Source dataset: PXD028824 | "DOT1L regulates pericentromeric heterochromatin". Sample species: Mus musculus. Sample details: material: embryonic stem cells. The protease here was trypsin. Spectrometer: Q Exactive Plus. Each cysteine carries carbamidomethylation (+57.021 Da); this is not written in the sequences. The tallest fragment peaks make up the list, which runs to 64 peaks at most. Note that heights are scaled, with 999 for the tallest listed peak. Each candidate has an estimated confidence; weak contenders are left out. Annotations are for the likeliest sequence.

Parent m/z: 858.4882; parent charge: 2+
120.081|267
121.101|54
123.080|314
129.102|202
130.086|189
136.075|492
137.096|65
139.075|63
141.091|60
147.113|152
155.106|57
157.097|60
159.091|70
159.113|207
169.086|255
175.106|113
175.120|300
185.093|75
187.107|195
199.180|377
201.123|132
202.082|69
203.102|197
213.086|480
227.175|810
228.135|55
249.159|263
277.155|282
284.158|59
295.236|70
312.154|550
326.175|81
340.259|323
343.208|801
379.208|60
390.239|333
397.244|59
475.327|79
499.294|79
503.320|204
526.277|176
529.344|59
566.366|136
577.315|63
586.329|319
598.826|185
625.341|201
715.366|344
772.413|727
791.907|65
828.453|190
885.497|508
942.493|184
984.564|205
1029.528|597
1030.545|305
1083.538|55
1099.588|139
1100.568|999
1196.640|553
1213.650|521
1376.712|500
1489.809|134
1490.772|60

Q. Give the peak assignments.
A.
y1	175.12
y3	343.21
y5	499.29
y6	586.33
y7	715.37
y8	828.45
y9	942.49
y10	1029.53
y11	1100.57
y12	1213.65
y13	1376.71
y14	1489.81
b2	227.18
b3	340.26
b4	503.32
y11-NH3	1083.54
b9-NH3	984.56
a2	199.18
a4	475.33
GV-CO internal	129.10
GV internal	157.10
SN internal	202.08
NL internal	228.14
IY-CO internal	249.16
IY internal	277.16
LIY internal	390.24
imm(Y)	136.08

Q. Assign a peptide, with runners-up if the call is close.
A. LLIYLASNLESGVPAR
Reliability: very high, 99%

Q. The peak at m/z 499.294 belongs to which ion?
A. That's y5 at m/z 499.294, in other words the last 5 residues (GVPAR), charge 1+.

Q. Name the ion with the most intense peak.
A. The peak at m/z 1100.568 is the ion y11, which here means the last 11 residues (ASNLESGVPAR), charge 1+.

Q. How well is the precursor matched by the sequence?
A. Calculated m/z: 858.4882; error: 0.0 ppm.